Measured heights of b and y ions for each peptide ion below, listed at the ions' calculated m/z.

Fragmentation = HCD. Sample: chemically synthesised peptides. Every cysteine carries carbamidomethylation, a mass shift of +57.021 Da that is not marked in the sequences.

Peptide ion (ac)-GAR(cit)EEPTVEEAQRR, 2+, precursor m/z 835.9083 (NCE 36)
171.076	9	b2
175.119	40	y1
328.162	5	b3
457.204	4	b4
530.316	11	y4
543.289	100	y9++
607.810	38	y10++
659.358	12	y5
672.331	40	y11++
788.401	6	y6
887.469	3	y7
1085.570	33	y9
1214.612	8	y10
1343.655	5	y11

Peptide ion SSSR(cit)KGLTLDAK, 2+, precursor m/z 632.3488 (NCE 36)
147.113	43	y1
175.071	18	b2
218.150	100	y2
262.103	4	b3
333.177	24	y3
419.188	2	b4
423.258	11	y8++
446.261	11	y4
545.317	3	y10++
547.309	19	y5
604.305	2	b6
660.393	7	y6
717.414	74	y7
845.509	61	y8

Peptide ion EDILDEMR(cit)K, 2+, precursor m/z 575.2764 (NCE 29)
147.113	23	y1
245.077	73	b2
304.198	10	y2
358.161	40	b3
396.700	8	y6++
435.238	14	y3
453.242	16	y7++
471.245	1	b4
564.281	24	y4
586.272	1	b5
679.308	100	y5
792.392	74	y6
905.476	18	y7
1020.503	4	y8

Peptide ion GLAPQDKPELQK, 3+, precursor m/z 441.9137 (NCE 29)
147.113	9	y1
171.113	53	b2
242.150	11	b3
275.171	3	y2
307.679	2	y5++
388.255	5	y3
468.743	3	b9++
493.269	10	y8++
541.796	100	y9++
577.314	56	y10++
614.351	17	y5
742.446	7	y6
857.473	17	y7
936.479	3	b9
985.531	6	y8

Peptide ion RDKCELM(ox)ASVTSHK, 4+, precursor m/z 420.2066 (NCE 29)
147.113	10	y1
186.106	2	y3++
236.629	14	y4++
272.135	5	b2
280.634	4	b4++
284.172	24	y2
286.164	6	y5++
317.146	18	b7+++
329.680	2	y6++
345.155	10	b5++
369.836	21	b9+++
371.204	33	y3
400.230	6	b3
401.697	79	b6++
436.541	2	b11+++
438.716	1	y8++
472.251	100	y4
475.215	27	b7++
510.734	31	b8++
511.238	17	b13+++
554.250	17	b9++
571.320	41	y5
603.784	2	b10++
658.352	12	y6
689.304	6	b5
729.389	5	y7
802.388	6	b6

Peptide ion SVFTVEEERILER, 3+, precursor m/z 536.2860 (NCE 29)
175.119	2	y1
187.108	9	b2
408.240	2	y6++
472.762	2	y7++
537.283	7	y8++
586.817	15	y9++
637.341	28	y10++
710.875	100	y11++

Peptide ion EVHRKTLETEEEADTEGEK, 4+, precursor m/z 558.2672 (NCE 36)
147.113	30	y1
276.155	8	y2
282.137	4	y5++
333.177	79	y3
366.177	15	b3
462.219	45	y4
497.277	11	b8++
522.278	9	b4
547.801	19	b9++
563.267	84	y5
612.323	54	b10++
676.844	64	b11++
678.294	100	y6
741.365	36	b12++
749.331	66	y7
834.397	5	b14++
864.505	10	b7
878.374	20	y8
993.548	13	b8
1007.416	3	y9